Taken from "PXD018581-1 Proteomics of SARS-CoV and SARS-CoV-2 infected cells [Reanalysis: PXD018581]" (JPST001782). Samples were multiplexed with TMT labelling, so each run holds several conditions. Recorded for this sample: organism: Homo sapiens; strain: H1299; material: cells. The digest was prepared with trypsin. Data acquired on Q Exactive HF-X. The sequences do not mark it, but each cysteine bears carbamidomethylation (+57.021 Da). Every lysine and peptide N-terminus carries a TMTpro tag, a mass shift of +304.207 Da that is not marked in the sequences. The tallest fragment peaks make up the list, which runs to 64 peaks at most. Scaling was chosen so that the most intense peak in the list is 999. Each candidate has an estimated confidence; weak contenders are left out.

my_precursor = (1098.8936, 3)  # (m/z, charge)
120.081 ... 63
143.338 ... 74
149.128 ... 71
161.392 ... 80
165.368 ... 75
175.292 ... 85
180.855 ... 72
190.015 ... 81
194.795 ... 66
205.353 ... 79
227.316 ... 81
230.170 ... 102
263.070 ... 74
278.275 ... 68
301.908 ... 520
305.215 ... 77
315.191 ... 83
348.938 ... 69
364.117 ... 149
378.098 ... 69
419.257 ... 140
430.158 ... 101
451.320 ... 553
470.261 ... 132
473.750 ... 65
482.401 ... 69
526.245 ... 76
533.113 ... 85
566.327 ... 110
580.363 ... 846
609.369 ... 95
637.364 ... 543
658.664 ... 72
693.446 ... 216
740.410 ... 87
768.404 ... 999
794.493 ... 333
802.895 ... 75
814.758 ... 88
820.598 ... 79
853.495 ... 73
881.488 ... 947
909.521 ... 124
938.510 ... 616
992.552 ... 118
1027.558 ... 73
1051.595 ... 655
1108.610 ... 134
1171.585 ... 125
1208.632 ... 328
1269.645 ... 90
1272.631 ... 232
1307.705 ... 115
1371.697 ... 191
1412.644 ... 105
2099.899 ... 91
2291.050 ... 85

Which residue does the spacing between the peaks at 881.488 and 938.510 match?
Measured gap 57.022 versus residue mass 57.021: a match to glycine (G).

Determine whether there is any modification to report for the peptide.
Yes. To report: oxidation on M20.

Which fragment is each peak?
y1 (451.320); y2 (580.363); y3 (693.446); y4 (794.493); y5 (909.521); y7 (1171.585); y8 (1272.631); y9 (1371.697); b1 (419.257); b2 (566.327); b3 (637.364); b4 (768.404); b5 (881.488); b6 (938.510); b7 (1051.595); b8 (1108.610); y6-CH4SO (992.552); y8-CH4SO (1208.632); y9-CH4SO (1307.705); a3 (609.369); a4 (740.410); a5 (853.495); int. DM(ox) (263.070); int. TDM(ox) (364.117); int. DM(ox)D (378.098); Imm-F (120.081); whole tag (305.215)

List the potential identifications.
NFAMIGLGCGEGGEIIVTDM(ox)DTIEK [99%]

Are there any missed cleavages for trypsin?
Count: 0.

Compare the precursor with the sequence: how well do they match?
Theoretical m/z = 1098.8899, thus error = +3.4 ppm.

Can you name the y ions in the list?
y1, y2, y3, y4, y5, y7, y8 and y9.